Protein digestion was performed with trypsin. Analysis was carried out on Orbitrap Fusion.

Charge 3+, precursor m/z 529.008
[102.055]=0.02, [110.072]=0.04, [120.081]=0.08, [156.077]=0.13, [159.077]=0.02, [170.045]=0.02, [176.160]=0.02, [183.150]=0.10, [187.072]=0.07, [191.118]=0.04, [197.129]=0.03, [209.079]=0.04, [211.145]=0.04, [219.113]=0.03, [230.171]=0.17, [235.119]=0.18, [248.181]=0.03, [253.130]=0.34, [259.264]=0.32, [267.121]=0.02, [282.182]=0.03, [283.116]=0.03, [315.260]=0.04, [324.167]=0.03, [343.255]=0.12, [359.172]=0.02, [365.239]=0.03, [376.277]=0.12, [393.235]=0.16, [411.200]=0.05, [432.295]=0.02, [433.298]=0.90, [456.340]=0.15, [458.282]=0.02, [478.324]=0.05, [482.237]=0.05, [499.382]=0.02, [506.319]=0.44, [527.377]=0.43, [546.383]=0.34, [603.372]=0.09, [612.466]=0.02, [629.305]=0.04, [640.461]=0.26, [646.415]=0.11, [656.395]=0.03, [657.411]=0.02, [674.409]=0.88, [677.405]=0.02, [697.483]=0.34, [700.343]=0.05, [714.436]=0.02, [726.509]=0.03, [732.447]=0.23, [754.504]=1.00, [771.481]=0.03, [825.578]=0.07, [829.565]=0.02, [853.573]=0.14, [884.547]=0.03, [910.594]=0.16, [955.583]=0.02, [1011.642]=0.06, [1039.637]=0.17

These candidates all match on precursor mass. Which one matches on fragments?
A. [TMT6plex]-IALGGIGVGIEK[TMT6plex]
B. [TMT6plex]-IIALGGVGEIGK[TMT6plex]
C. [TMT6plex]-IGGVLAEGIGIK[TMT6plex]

(B)
How many b and y ions match? 5 for A, 13 for B and 4 for C.

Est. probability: 99%
Annotated peaks: 102.055 [immonium E], 159.077 [internal-GE-CO], 187.072 [internal-GE], 230.171 [whole tag], 315.260 [a1], 343.255 [b1], 376.277 [y1], 433.298 [y2], 456.340 [b2], 499.382 [a3], 527.377 [b3], 546.383 [y3], 612.466 [a4], 640.461 [b4], 657.411 [y4-H2O], 697.483 [b5], 714.436 [y5-H2O], 726.509 [a6], 732.447 [y5], 754.504 [b6], 825.578 [a7], 853.573 [b7], 910.594 [b8], 1011.642 [a9], 1039.637 [b9]